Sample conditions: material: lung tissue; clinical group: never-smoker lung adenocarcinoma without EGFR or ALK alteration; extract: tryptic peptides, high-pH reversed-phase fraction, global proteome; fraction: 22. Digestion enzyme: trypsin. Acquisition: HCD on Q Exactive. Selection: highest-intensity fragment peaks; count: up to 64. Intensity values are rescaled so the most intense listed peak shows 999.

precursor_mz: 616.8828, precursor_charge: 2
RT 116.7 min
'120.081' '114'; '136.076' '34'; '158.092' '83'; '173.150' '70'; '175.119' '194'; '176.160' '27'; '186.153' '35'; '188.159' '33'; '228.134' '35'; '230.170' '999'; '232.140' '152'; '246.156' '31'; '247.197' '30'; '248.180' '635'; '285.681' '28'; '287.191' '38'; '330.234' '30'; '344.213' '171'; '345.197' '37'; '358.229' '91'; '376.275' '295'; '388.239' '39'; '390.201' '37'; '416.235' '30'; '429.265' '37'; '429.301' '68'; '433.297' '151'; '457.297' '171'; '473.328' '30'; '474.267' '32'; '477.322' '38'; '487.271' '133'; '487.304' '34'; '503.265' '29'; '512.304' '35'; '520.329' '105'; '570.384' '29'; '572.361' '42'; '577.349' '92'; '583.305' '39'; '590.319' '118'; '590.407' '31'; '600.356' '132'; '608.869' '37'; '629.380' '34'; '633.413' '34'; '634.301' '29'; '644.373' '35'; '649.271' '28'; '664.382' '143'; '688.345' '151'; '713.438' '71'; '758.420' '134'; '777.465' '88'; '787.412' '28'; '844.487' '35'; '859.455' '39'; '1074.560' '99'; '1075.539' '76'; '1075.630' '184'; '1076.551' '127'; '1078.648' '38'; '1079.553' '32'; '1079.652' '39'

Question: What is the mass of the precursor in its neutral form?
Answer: It comes to 1231.751 Da, via (m/z − 1.00728) × 2.

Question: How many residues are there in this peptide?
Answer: A total of 8 residues.

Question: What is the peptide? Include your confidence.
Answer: [TMT6plex]-GEAIISGK[TMT6plex] (confidence 99%)

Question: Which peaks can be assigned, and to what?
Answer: intact tag = 230.170, b1 = 287.191, y1 = 376.275, a2 = 388.239, b2 = 416.235, y2 = 433.297, b3 = 487.271, y3 = 520.329, a4 = 572.361, b4 = 600.356, y4 = 633.413, b5 = 713.438
Likely interfering peptide: [TMT6plex]-C[Carbamidomethyl]SLPATLSR (2+, m/z 617.34): y1 = 175.119, b3 = 590.319, y6 = 644.373, y8 = 844.487, b6 = 859.455